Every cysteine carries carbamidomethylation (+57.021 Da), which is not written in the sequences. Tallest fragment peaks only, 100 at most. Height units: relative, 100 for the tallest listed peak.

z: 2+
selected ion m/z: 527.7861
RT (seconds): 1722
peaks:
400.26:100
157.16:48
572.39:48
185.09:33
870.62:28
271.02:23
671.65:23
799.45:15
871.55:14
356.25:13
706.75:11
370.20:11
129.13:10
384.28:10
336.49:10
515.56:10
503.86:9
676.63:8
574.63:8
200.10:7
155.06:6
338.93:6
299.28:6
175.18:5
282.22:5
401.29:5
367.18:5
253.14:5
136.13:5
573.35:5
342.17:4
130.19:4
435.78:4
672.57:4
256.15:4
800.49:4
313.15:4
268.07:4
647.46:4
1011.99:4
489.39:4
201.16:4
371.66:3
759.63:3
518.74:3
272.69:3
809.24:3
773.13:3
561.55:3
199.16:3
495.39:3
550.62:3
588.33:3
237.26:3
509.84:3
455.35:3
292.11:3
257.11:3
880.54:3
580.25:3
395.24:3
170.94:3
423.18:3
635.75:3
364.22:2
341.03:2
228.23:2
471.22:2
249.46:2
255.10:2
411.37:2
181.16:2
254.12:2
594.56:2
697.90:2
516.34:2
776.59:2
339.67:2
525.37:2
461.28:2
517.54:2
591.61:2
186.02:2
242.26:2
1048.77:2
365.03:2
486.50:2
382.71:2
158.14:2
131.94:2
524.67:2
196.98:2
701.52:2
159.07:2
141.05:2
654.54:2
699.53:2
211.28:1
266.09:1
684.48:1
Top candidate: AIAGAVGDPGAR
Match confidence: very high
Mods: none | Chemical formula: C44H75N15O15 | Precursor mass error: +0.9 ppm | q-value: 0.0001 | Source protein: Probable septum site-determining protein MinC (minC, A0A1S1P2R4) | Precursor neutral mass: 1053.558 Da
Interpreted peaks: 157.16 (a2); 175.18 (y1); 185.09 (b2); 256.15 (b3); 313.15 (b4); 336.49 (y7^2); 356.25 (a5); 384.28 (b5); 400.26 (y4); 401.29 (y4 iso1); 515.56 (y5); 572.39 (y6); 573.35 (y6 iso1); 671.65 (y7); 672.57 (y7 iso1); 799.45 (y9); 800.49 (y9 iso1); 870.62 (y10); 871.55 (y10 iso1); 880.54 (b11)

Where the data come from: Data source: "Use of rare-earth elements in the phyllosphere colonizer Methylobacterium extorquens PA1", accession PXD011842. The material is from Methylorubrum extorquens PA1. The peptides come from proteins digested with trypsin. MS instrument: Orbitrap Fusion | fragmentation: HCD. Fragment masses are of low resolution, good to about 0.5 m/z.